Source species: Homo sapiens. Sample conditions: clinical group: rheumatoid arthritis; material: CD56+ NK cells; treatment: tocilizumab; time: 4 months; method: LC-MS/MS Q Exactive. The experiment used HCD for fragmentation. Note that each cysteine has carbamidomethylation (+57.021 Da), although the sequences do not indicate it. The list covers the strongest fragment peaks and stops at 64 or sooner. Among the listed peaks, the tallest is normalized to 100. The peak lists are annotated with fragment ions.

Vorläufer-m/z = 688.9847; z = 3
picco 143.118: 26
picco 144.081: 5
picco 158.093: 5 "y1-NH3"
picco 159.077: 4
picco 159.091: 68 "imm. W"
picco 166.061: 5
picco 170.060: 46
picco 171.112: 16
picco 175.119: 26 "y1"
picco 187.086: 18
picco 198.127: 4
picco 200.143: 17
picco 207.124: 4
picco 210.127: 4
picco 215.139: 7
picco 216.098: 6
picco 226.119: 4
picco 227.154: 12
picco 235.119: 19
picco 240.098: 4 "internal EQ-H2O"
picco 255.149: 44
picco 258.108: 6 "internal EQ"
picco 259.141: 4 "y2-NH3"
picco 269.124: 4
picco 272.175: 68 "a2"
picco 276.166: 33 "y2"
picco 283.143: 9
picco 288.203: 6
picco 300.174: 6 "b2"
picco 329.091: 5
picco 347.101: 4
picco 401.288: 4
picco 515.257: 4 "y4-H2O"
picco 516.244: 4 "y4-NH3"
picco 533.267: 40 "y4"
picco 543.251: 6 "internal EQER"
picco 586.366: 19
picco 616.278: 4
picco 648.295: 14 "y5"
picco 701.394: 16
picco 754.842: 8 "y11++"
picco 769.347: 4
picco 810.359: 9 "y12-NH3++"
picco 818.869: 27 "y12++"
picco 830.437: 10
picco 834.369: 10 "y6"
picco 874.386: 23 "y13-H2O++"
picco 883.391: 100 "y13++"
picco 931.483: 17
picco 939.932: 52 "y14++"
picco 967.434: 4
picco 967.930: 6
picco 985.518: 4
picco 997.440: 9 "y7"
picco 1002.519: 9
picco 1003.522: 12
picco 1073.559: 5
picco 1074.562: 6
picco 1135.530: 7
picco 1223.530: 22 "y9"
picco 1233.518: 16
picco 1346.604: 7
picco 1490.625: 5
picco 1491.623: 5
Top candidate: WIEQERPEYWDQETR
Confidence: firm
Chemical formula: C92H129N25O30; Calculated monoisotopic mass: 2063.9337 Da; Mass error: -0.7 ppm; Share of listed intensity explained: 56%; Bonds covered: 11 of 14; Order not shown by the fragments: E5-R6, P7-E8, Q12-E13